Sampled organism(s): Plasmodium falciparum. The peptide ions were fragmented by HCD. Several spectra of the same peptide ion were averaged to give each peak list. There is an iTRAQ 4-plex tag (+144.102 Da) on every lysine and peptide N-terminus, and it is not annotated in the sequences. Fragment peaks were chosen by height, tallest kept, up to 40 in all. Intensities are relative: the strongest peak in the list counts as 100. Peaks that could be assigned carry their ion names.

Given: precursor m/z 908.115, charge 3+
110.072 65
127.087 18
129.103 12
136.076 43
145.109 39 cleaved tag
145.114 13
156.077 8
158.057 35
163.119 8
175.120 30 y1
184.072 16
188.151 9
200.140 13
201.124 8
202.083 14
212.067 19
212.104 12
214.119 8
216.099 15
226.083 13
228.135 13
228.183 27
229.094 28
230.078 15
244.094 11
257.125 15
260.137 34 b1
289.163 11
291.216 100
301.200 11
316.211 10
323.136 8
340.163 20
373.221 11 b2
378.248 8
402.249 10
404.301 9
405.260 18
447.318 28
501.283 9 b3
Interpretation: DIQNNESNSKVDEINMNNLSR
How sure: 60%
Alternatives: none of these, probability 40%